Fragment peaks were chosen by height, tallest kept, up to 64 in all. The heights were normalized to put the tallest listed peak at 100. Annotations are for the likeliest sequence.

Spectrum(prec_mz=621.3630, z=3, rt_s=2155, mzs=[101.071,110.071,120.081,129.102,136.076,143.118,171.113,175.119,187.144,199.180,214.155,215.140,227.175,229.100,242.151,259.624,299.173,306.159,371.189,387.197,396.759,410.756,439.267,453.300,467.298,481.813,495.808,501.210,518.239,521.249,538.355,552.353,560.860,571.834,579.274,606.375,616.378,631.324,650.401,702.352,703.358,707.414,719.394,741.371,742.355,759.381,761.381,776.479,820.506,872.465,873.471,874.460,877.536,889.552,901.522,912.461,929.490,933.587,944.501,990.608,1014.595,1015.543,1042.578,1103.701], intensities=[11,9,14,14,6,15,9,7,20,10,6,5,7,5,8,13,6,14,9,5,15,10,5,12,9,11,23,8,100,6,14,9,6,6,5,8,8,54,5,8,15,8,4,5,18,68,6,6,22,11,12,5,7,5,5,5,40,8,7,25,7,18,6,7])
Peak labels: 101.071 is imm Q, 110.071 is imm H, 143.118 is internal-GL-CO, 171.113 is internal-GL, 187.144 is a2, 199.180 is internal-LL-CO, 214.155 is internal-IQ-CO, 215.140 is b2, 227.175 is internal-LL, 242.151 is internal-IQ, 259.624 is y4 2+, 299.173 is internal-GIQ, 306.159 is y2, 371.189 is y6-H2O 2+, 410.756 is b8 2+, 467.298 is b9 2+, 495.808 is b10 2+, 501.210 is y4-NH3, 518.239 is y4, 552.353 is b11 2+, 616.378 is b12 2+, 631.324 is y5, 650.401 is b6, 707.414 is b7, 741.371 is y6-H2O, 742.355 is y6-NH3, 759.381 is y6, 820.506 is b8, 872.465 is y7, 873.471 is y7 isotope, 912.461 is y8-NH3, 929.490 is y8, 933.587 is b9, 990.608 is b10, 1042.578 is y9, 1103.701 is b11
Best hit: TLKHGLGLLGIQLPDRM (99%)
Modifications: none; Molecular formula: C83H144N24O22S; Theoretical neutral mass: 1861.0608 Da; Precursor error: +3.4 ppm; Matched intensity: 72%; Backbone bonds with an ion: 10 of 16; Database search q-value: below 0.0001; Protein's organism: Akkermansia muciniphila; Observed mass: 1861.067 Da; Order not fixed by the main ion series: T1-L2, K3-L6, P14-D15, R16-M17

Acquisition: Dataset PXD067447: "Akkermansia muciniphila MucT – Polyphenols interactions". Derived from Akkermansia muciniphila ATCC BAA-835. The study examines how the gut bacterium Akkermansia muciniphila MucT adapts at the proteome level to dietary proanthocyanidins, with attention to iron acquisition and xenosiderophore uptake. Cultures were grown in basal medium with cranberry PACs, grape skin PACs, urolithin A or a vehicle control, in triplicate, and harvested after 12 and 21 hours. Conditions of this sample: strain: MucT (ATCC BAA-835); material: cells; medium: basal medium; treatment: vehicle control; time: 12 h. Digestion enzyme: trypsin. Instrument used: Orbitrap Exploris 480. Fragmentation used: HCD.